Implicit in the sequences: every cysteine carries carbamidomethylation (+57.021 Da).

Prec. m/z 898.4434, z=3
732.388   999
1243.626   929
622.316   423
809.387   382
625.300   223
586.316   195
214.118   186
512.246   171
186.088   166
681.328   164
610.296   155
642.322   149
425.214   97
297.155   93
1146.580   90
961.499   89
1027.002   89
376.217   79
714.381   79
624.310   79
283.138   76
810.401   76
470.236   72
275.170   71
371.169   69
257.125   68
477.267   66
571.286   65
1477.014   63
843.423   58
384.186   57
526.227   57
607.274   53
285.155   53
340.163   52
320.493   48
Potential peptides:
* VNAGQTAPAQQGQAQPGQTQPGTTTKQ | 99%
Precursor error: -3.0 ppm
Bond coverage: 13 of 26
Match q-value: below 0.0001
Order not shown by the fragments: V1-N2, G4-Q5, P8-A9, Q10-Q15, G17-Q18, T19-Q20, P21-T23, K26-Q27
Assigned peaks: 186.088 internal NA, 214.118 b(2), 257.125 internal QQ, 275.170 y(2), 283.138 internal QPG, 285.155 b(3), 297.155 internal PAQ, 371.169 internal NAGQ, 376.217 y(3), 384.186 internal PGQT, 425.214 internal PAQQ, 470.236 b(5), 477.267 y(4), 512.246 internal PGQTQ, 571.286 b(6), 586.316 internal PGTTTK, 610.296 internal PAQQGQ, 622.316 y(12)++, 624.310 b(7)-H2O, 625.300 b(7)-NH3, 642.322 b(7), 714.381 y(7)-H2O, 732.388 y(7), 810.401 b(9), 843.423 y(8)-NH3, 961.499 y(9), 1146.580 y(11), 1243.626 y(12)

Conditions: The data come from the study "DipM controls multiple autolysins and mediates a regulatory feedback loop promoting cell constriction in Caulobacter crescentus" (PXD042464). Origin (species): Caulobacter vibrioides. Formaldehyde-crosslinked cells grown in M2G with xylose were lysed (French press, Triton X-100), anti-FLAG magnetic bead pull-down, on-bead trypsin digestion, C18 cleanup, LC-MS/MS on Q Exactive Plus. Conditions of this sample: strain: NA1000 derivative; material: cells; extract: anti-FLAG co-immunoprecipitation after formaldehyde crosslinking. Peptides were generated by digestion with trypsin. These are HCD spectra acquired on Q Exactive Plus.